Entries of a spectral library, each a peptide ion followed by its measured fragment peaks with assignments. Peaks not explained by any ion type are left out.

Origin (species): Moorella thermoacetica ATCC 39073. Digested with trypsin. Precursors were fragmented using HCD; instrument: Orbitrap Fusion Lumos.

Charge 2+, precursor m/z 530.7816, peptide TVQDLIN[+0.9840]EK
(173.129 1.000) a2
(391.183 0.344) y3
(276.156 0.299) y2
(201.123 0.225) b2
(129.103 0.213) y1-H2O
(860.434 0.208) y7
(147.113 0.178) y1
(843.410 0.166) y7-NH3
(258.145 0.164) y2-H2O
(357.176 0.158) int QDL
(504.268 0.112) y4
(732.376 0.111) y6
(130.087 0.104) y1-NH3
(617.355 0.095) y5
(421.717 0.088) y7-H2O(2+)
(244.093 0.086) int QD
(842.423 0.082) y7-H2O
Estimated confidence: firm

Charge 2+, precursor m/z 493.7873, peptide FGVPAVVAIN
(120.081 1.000) imm F
(839.500 0.909) y9
(133.061 0.091) y1
(268.166 0.059) int VPA
(484.785 0.057) precursor-H2O(2+)
(571.325 0.050) b6
(438.271 0.046) int PAVVA
(367.234 0.041) int VPAV
(299.171 0.039) y3-H2O
(485.277 0.035) precursor-NH3(2+)
(401.219 0.031) b4
(246.145 0.029) y2
(822.476 0.027) y9-NH3
(472.257 0.026) b5
(169.098 0.023) int PA
(325.187 0.023) int GVPA
(254.150 0.020) int GVP
(670.394 0.018) b7
(205.098 0.017) b2
(341.218 0.014) int AVVA
(171.113 0.014) int AV
(543.330 0.014) a6
(741.429 0.014) b8
Estimated confidence: firm

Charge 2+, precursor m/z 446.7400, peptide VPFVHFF
(397.206 1.000) y6(2+)
(481.256 0.659) int PFVH
(120.081 0.578) imm F
(384.203 0.549) int FVH
(450.214 0.523) y3
(696.351 0.426) y5
(313.155 0.256) y2
(793.404 0.254) y6
(549.283 0.237) y4
(110.072 0.222) imm H
(628.324 0.208) int PFVHF
(169.134 0.184) a2
(531.272 0.162) y4-H2O
(166.086 0.145) y1
(344.197 0.139) b3
(197.129 0.126) b2
(580.329 0.054) b5
(432.202 0.045) y3-H2O
Estimated confidence: firm